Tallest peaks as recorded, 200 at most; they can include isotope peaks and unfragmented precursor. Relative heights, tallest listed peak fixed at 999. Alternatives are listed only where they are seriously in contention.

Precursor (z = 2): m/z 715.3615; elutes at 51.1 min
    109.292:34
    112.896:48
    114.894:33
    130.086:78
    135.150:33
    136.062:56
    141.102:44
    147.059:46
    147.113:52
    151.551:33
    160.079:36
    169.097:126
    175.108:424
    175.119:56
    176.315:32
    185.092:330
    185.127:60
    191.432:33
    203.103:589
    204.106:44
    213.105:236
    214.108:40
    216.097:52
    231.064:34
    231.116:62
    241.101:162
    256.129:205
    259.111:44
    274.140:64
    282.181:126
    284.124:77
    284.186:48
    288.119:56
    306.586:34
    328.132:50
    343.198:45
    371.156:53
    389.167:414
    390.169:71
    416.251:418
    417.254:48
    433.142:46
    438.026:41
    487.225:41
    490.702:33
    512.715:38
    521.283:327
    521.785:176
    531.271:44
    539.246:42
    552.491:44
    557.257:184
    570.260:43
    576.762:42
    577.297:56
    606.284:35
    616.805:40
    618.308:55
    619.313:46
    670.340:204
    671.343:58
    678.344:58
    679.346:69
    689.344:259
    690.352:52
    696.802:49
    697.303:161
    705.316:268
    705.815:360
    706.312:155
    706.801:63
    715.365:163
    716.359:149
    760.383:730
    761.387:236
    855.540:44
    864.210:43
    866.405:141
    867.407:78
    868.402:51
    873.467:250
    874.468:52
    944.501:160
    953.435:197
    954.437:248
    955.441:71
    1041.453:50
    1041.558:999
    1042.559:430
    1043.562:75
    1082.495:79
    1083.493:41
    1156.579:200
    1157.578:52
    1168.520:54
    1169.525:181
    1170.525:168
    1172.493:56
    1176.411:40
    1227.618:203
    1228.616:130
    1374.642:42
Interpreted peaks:
y1	147.113
y4	416.251
y5	531.271
y6	618.308
y7	689.344
y8	760.383
y9	873.467
y10	944.501
y11	1041.558
y11 2+	521.283
y12	1156.579
y13	1227.618
b2	203.103
b3	274.140
b4	389.167
b6	557.257
b7	670.340
y1-NH3	130.086
b2-H2O	185.092
b3-H2O	256.129
b4-H2O	371.156
b6-H2O	539.246
a2	175.108
precursor 2+	715.365
internal PA-CO	141.102
internal PA	169.097
internal AI	185.127
internal PAI	282.181
internal ADP	284.124
internal TAD	288.119
internal IAAS	343.198
b2 iso1	204.106
b4 iso1	390.169
y4 iso1	417.254
y11 2+ iso1	521.785
y6 iso1	619.313
b7 iso1	671.343
y7 iso1	690.352
y8 iso1	761.387
y9 iso1	874.468
y11 iso1	1042.559
y11 iso2	1043.562
y12 iso1	1157.578
y13 iso1	1228.616
Peptide call: TTADPAIAASDPATK
Assignment confidence: 99%
PTMs: none
Calculated mass: 1428.7096 Da
Precursor error: -0.8 ppm
Explained intensity: 65%
From protein: A-kinase anchor protein 12 (AKAP12, Q02952)
Position in protein: 40-54
Protein's organism: Homo sapiens
Residues whose order the peaks leave open: P12-T14

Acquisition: Taxon: Homo sapiens. Sample conditions: material: cells; strain: 143B.TK- and its rho0 derivative (mixed); method: SILAC labelling, Q Exactive; silac mix: rho0 cells versus parental 143B.TK- cells. Dissociation method: HCD.